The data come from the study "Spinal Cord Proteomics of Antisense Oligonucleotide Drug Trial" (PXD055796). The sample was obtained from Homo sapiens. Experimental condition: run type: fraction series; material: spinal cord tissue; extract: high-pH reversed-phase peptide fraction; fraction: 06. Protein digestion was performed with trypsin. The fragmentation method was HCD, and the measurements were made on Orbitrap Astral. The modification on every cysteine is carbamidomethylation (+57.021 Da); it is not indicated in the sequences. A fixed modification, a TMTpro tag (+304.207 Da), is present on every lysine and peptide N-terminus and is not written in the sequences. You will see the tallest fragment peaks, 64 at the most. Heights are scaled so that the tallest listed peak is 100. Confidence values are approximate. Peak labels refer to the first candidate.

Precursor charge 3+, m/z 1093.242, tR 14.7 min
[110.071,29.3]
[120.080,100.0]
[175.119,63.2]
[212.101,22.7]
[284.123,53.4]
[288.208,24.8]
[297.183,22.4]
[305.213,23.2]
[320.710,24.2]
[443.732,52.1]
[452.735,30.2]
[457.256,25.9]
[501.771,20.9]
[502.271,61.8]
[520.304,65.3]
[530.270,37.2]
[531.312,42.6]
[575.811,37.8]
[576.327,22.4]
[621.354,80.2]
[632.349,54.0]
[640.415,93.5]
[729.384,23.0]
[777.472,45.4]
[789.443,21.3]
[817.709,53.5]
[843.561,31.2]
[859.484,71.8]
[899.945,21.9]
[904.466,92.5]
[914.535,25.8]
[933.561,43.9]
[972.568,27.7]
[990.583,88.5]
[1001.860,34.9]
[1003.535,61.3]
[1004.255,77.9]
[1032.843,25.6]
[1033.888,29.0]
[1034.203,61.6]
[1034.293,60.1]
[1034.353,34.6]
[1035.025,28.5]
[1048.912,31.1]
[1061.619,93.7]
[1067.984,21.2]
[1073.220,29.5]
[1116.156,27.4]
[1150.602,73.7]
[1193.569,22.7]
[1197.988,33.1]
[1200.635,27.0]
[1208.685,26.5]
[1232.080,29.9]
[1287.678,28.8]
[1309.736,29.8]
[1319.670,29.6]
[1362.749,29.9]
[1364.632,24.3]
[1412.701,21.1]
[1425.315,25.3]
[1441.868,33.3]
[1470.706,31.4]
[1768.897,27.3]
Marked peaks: [(175.119, "y1 +R"), (640.415, "y6"), (320.710, "y6^2"), (777.472, "y7 +H"), (933.561, "y9 +GV"), (990.583, "y10 +G"), (1061.619, "y11 +A"), (531.312, "y11^2"), (1208.685, "y12 +F"), (1309.736, "y13 +T"), (1768.897, "y17"), (520.304, "b2 +TN"), (621.354, "b3 +T"), (789.443, "b5 +PA"), (904.466, "b6 +D"), (1003.535, "b7 +V"), (1150.602, "b8 +F"), (1362.749, "b10 +IV"), (1319.670, "b22^2"), (284.123, "internal PAD"), (110.071, "imm(H)"), (120.080, "imm(F)"), (305.213, "cleaved tag")]
Sequences that fit:
- TNTPADVFIVFTDNETFAGGVHPAIALR | high
Chemical formula: C143[13C]7H230N36[15N]2O44
Intensity explained: 47%
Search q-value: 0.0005
Source protein: RNA-binding protein RO60 (RO60, P10155)
Protein's organism: Homo sapiens
Observed mass: 3276.704 Da
Order not shown by the fragments: T1-N2, P4-A5, I9-V10, T12-E15, G20-V21, P23-L27